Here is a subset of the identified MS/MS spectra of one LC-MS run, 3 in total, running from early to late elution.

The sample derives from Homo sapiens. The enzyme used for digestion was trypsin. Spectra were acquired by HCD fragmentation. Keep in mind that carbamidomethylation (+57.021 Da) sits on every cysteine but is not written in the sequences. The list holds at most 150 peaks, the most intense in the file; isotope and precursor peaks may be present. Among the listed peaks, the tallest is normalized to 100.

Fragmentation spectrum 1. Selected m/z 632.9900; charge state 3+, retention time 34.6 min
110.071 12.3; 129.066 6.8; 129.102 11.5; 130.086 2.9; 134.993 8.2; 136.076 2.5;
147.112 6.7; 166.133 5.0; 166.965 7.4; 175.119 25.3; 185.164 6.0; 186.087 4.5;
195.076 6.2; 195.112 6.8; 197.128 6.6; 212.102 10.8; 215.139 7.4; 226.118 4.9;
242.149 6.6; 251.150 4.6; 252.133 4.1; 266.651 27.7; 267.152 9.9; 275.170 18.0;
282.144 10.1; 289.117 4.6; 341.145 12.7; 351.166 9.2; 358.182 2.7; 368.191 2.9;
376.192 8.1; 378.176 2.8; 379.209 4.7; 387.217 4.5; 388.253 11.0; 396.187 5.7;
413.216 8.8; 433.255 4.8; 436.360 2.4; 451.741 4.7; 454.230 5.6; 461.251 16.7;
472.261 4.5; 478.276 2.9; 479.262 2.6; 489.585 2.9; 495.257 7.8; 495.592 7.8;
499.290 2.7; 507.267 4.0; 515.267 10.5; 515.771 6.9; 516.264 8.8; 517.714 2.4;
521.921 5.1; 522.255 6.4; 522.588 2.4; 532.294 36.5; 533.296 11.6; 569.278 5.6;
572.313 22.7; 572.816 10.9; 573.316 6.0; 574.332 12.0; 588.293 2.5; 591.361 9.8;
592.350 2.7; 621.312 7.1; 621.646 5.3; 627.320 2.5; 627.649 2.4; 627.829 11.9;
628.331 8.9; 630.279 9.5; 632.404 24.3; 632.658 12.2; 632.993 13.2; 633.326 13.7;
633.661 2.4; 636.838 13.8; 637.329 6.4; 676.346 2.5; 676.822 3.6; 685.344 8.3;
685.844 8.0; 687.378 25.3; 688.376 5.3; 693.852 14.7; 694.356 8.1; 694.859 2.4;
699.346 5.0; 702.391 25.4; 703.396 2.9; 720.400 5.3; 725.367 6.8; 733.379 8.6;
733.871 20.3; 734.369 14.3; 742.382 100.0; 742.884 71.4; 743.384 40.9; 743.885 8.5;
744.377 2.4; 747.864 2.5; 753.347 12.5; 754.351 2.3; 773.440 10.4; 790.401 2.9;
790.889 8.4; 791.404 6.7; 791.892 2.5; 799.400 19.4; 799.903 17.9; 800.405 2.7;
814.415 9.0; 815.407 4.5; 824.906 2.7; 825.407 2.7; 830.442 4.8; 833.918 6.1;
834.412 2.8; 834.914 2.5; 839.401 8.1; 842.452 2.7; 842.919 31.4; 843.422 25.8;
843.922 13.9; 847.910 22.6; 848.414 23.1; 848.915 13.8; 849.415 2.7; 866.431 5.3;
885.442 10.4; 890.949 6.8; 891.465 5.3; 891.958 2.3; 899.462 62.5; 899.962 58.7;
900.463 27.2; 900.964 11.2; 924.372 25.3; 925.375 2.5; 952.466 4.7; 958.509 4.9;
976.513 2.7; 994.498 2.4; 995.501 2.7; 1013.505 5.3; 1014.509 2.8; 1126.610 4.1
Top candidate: (ac)-GLSNPNELQAAIDSNRR [0.99]
Bond coverage: 10 of 16
Species: Homo sapiens
What each peak is: 175.119 -> y1, 195.112 -> b2-H2O, 212.102 -> int(NP), 242.149 -> int(LQ), 266.651 -> y4^2, 267.152 -> y4^2 13C, 282.144 -> b3-H2O, 341.145 -> int(PNE), 358.182 -> int(SNR), 396.187 -> b4-H2O, 451.741 -> y8^2, 454.230 -> int(PNEL), 515.267 -> y4-NH3, 532.294 -> y4, 533.296 -> y4 13C, 572.313 -> y10^2, 572.816 -> y10^2 13C, 573.316 -> y10^2 13C2, 627.829 -> y11-H2O^2, 628.331 -> y11-H2O^2 13C, 636.838 -> y11^2, 685.344 -> y12-NH3^2, 685.844 -> y12-NH3^2 13C, 693.852 -> y12^2, 694.356 -> y12^2 13C, 694.859 -> y12^2 13C2, 733.379 -> y13-H2O^2, 733.871 -> y13-NH3^2, 734.369 -> y13-NH3^2 13C, 742.382 -> y13^2, 742.884 -> y13^2 13C, 743.384 -> y13^2 13C2, 743.885 -> y13^2 13C3, 790.401 -> y14-H2O^2, 790.889 -> y14-NH3^2, 799.400 -> y14^2, 799.903 -> y14^2 13C, 800.405 -> y14^2 13C2, 814.415 -> y7-NH3, 833.918 -> y15-H2O^2, 834.412 -> y15-H2O^2 13C, 834.914 -> y15-H2O^2 13C2, 842.919 -> y15^2, 843.422 -> y15^2 13C, 843.922 -> y15^2 13C2, 890.949 -> y16-NH3^2, 899.462 -> y16^2, 899.962 -> y16^2 13C, 900.463 -> y16^2 13C2, 900.964 -> y16^2 13C3, 1013.505 -> y9-NH3, 1014.509 -> y9-NH3 13C

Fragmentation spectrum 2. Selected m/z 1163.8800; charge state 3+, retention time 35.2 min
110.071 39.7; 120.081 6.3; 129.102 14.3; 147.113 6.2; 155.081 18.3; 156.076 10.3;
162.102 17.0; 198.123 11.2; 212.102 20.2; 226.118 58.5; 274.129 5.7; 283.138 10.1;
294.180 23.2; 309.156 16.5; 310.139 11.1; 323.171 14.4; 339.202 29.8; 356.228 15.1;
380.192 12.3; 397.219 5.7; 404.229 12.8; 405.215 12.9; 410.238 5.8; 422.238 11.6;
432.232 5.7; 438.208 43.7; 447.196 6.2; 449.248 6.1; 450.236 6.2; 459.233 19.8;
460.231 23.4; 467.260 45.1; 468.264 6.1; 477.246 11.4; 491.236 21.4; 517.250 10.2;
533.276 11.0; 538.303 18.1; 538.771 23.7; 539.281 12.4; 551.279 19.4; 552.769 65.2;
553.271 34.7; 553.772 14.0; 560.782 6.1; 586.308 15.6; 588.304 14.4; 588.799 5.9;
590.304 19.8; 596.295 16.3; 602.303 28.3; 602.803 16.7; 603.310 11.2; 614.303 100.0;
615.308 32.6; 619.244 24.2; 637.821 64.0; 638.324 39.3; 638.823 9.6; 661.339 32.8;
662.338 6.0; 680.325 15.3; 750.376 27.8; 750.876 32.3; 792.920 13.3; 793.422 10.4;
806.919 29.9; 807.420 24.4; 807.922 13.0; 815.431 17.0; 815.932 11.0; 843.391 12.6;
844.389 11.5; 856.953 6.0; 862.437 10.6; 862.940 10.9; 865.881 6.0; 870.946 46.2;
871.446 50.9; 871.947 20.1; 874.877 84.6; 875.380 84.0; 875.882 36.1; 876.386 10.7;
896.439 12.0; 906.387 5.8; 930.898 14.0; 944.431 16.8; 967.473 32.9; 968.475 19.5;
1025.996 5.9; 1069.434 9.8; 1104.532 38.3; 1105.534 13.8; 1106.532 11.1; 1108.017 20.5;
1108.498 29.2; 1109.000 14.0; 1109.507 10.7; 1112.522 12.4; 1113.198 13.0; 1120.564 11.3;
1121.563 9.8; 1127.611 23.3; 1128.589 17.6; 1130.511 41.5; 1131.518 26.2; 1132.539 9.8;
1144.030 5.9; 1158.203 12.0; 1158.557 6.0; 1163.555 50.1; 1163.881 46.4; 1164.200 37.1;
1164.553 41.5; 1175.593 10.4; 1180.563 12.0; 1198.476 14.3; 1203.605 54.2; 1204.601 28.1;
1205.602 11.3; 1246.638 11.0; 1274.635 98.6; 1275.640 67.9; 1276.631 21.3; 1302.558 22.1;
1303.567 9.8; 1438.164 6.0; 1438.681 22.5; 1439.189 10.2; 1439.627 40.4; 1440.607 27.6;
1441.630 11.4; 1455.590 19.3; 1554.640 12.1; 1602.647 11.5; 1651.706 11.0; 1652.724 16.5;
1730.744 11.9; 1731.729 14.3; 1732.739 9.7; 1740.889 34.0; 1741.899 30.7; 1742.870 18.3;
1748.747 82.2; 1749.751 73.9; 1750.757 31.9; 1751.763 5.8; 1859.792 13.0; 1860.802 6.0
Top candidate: PGPGPAHPGGAAHVAPQLQPPDHGDWTYEEQFK with an M+1 precursor [0.90]
Bond coverage: 24 of 32
Species: Homo sapiens
What each peak is: 110.071 -> Imm-H, 120.081 -> Imm-F, 129.102 -> y1-H2O, 147.113 -> y1, 155.081 -> b2, 198.123 -> int(PQ-CO), 212.102 -> int(GPG), 226.118 -> int(PQ), 283.138 -> int(PGGA), 294.180 -> y2, 309.156 -> b4, 310.139 -> int(PPD), 323.171 -> int(QPP), 339.202 -> int(PQL), 404.229 -> y3-H2O, 405.215 -> y3-NH3, 410.238 -> int(APQL), 422.238 -> y3, 447.196 -> int(PPDH), 449.248 -> a6, 459.233 -> b6-H2O, 460.231 -> int(PGPAH), 467.260 -> int(PQLQ), 468.264 -> int(PQLQ) 13C, 477.246 -> b6, 491.236 -> int(PGGAAH), 517.250 -> int(PAHPGG), 533.276 -> y4-H2O, 551.279 -> y4, 552.769 -> b13^2, 553.271 -> b13^2 13C, 553.772 -> b13^2 13C2, 586.308 -> a7, 596.295 -> b7-H2O, 602.303 -> b14^2, 602.803 -> b14^2 13C, 603.310 -> b14^2 13C2, 614.303 -> b7, 615.308 -> b7 13C, 619.244 -> int(PPDHGD), 637.821 -> b15^2, 638.324 -> b15^2 13C, 638.823 -> b15^2 13C2, 680.325 -> y5, 750.376 -> b17^2, 750.876 -> b17^2 13C, 806.919 -> b18^2, 807.420 -> b18^2 13C, 807.922 -> b18^2 13C2, 843.391 -> y6, 844.389 -> y6 13C, 862.437 -> b19-NH3^2, 862.940 -> b19-NH3^2 13C, 865.881 -> y14-H2O^2, 870.946 -> b19^2, 871.446 -> b19^2 13C, 871.947 -> b19^2 13C2, 874.877 -> y14^2, 875.380 -> y14^2 13C, 875.882 -> y14^2 13C2, 876.386 -> y14^2 13C3, 896.439 -> b11, 944.431 -> y7, 967.473 -> b12, 968.475 -> b12 13C, 1104.532 -> b13, 1105.534 -> b13 13C, 1106.532 -> b13 13C2, 1108.017 -> y18^2, 1130.511 -> y8, 1131.518 -> y8 13C, 1163.555 -> precursor^3, 1163.881 -> precursor^3 13C, 1203.605 -> b14, 1204.601 -> b14 13C, 1205.602 -> b14 13C2, 1246.638 -> a15, 1274.635 -> b15, 1275.640 -> b15 13C, 1302.558 -> y10, 1303.567 -> y10 13C, 1438.164 -> y26^2, 1439.627 -> y11, 1554.640 -> y12, 1651.706 -> y13, 1730.744 -> y14-H2O, 1731.729 -> y14-NH3, 1732.739 -> y14-NH3 13C, 1740.889 -> b19, 1741.899 -> b19 13C, 1748.747 -> y14, 1749.751 -> y14 13C, 1750.757 -> y14 13C2, 1751.763 -> y14 13C3, 1859.792 -> y15-NH3, 1860.802 -> y15-NH3 13C

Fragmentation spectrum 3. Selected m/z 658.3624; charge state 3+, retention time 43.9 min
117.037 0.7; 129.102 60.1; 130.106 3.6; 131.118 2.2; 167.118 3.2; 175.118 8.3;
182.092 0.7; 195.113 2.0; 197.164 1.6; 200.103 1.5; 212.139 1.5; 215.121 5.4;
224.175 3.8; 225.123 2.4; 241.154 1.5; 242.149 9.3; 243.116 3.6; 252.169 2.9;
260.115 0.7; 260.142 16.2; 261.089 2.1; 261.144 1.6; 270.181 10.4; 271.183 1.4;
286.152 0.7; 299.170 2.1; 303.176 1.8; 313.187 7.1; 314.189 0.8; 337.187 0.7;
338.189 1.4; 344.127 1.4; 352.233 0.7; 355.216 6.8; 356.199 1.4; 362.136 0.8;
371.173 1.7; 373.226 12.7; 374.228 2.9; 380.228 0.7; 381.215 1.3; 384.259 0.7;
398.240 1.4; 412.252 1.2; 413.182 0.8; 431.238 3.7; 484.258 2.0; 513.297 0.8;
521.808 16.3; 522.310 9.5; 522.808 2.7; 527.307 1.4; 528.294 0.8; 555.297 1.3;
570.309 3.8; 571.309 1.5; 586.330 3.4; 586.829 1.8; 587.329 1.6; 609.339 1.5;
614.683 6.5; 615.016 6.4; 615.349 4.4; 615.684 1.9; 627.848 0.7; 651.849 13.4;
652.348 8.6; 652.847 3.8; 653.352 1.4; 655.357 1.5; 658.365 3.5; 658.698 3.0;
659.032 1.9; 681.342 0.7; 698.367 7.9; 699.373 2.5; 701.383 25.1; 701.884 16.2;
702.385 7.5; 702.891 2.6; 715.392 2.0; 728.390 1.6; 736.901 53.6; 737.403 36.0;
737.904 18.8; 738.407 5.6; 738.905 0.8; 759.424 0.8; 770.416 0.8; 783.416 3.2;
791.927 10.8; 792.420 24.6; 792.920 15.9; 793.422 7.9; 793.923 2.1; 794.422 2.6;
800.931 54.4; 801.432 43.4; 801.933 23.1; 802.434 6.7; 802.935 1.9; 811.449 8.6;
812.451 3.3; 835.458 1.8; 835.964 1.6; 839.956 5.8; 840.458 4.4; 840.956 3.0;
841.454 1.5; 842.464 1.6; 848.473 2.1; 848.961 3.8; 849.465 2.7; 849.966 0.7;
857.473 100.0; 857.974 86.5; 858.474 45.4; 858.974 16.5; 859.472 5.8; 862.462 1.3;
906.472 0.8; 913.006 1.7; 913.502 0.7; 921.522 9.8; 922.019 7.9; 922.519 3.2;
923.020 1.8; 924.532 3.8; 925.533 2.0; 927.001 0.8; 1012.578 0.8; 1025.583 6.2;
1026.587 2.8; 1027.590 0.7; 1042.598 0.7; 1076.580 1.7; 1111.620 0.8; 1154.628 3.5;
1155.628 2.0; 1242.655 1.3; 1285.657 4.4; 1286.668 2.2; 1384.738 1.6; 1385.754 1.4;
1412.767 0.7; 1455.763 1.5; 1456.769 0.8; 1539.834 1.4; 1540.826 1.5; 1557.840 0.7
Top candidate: MKLQAVMETLLQRQQR [0.99]
Bond coverage: 12 of 15
Species: Homo sapiens
What each peak is: 175.118 -> y1, 200.103 -> int(QA), 242.149 -> int(LQ), 243.116 -> b2-NH3, 260.142 -> b2, 261.089 -> int(ME), 261.144 -> b2 13C, 286.152 -> y2-NH3, 299.170 -> int(QAV), 303.176 -> y2, 313.187 -> int(LQA), 314.189 -> int(LQA) 13C, 344.127 -> int(MET-H2O), 355.216 -> b3-H2O, 356.199 -> b3-NH3, 362.136 -> int(MET), 373.226 -> b3, 374.228 -> b3 13C, 412.252 -> int(LQAV), 431.238 -> y3, 484.258 -> b4-NH3, 513.297 -> y8-NH3^2, 521.808 -> y8^2, 522.310 -> y8^2 13C, 522.808 -> y8^2 13C2, 555.297 -> b5-NH3, 570.309 -> y4-NH3, 571.309 -> y4-NH3 13C, 586.330 -> y9^2, 586.829 -> y9^2 13C, 587.329 -> y9^2 13C2, 614.683 -> y15^3, 615.016 -> y15^3 13C, 615.349 -> y15^3 13C2, 615.684 -> y15^3 13C3, 651.849 -> y10^2, 652.348 -> y10^2 13C, 652.847 -> y10^2 13C2, 653.352 -> y10^2 13C3, 658.365 -> precursor^3, 658.698 -> precursor^3 13C, 659.032 -> precursor^3 13C2, 698.367 -> y5-NH3, 699.373 -> y5-NH3 13C, 701.383 -> y11^2, 701.884 -> y11^2 13C, 702.385 -> y11^2 13C2, 702.891 -> y11^2 13C3, 715.392 -> y5, 728.390 -> y12-NH3^2, 736.901 -> y12^2, 737.403 -> y12^2 13C, 737.904 -> y12^2 13C2, 738.407 -> y12^2 13C3, 791.927 -> y13-H2O^2, 792.420 -> y13-NH3^2, 792.920 -> y13-NH3^2 13C, 793.422 -> y13-NH3^2 13C2, 793.923 -> y13-NH3^2 13C3, 800.931 -> y13^2, 801.432 -> y13^2 13C, 801.933 -> y13^2 13C2, 802.434 -> y13^2 13C3, 811.449 -> y6-NH3, 812.451 -> y6-NH3 13C, 848.473 -> y14-H2O^2, 848.961 -> y14-NH3^2, 849.465 -> y14-NH3^2 13C, 849.966 -> y14-NH3^2 13C2, 857.473 -> y14^2, 857.974 -> y14^2 13C, 858.474 -> y14^2 13C2, 858.974 -> y14^2 13C3, 913.006 -> y15-NH3^2, 913.502 -> y15-NH3^2 13C, 921.522 -> y15^2, 922.019 -> y15^2 13C, 922.519 -> y15^2 13C2, 923.020 -> y15^2 13C3, 924.532 -> y7-NH3, 925.533 -> y7-NH3 13C, 1025.583 -> y8-NH3, 1026.587 -> y8-NH3 13C, 1027.590 -> y8-NH3 13C2, 1154.628 -> y9-NH3, 1155.628 -> y9-NH3 13C, 1285.657 -> y10-NH3, 1286.668 -> y10-NH3 13C, 1384.738 -> y11-NH3, 1455.763 -> y12-NH3, 1456.769 -> y12-NH3 13C